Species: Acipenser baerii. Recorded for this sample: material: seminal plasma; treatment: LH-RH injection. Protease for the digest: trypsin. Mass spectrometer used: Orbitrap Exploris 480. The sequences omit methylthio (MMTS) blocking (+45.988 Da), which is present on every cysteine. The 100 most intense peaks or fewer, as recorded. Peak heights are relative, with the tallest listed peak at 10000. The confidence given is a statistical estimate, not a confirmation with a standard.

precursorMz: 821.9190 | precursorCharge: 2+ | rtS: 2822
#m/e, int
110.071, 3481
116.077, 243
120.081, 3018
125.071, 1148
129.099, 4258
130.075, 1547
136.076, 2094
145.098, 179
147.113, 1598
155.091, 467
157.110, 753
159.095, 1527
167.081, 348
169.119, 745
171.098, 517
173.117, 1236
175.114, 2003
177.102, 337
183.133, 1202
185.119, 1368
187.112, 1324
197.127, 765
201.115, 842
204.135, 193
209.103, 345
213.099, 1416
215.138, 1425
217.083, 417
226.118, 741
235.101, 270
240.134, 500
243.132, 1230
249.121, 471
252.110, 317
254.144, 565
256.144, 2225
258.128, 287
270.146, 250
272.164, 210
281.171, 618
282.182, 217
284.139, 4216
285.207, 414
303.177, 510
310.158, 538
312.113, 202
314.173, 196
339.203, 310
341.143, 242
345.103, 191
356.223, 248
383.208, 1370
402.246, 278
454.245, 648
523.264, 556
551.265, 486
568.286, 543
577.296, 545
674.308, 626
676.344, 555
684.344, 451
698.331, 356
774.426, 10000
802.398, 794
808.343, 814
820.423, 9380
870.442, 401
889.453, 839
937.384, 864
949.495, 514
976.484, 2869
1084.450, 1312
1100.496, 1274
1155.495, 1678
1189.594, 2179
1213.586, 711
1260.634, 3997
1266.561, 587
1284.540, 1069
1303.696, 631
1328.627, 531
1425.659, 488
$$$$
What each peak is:
| m/z | ion |
|---|---|
| 120.081 | Imm-F |
| 256.144 | a2 |
| 284.139 | b2 |
| 303.177 | y3 |
| 341.143 | internal-DPQ |
| 383.208 | b3 |
| 402.246 | y4 |
| 454.245 | b4 |
| 551.265 | b5-NH3 |
| 568.286 | b5 |
| 774.426 | y7 |
| 889.453 | y8 |
| 976.484 | y9 |
| 1189.594 | y11 |
| 1260.634 | y12 |
Putative IDs:
  PWVANVSDPQFVAGR	0.99
Mods: none; Chemical formula: C75H111N21O21; Calculated mass: 1641.8263 Da; Intensity explained: 34%; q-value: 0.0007; Residues the ladder does not order: P1-W2, P9-F11, A13-R15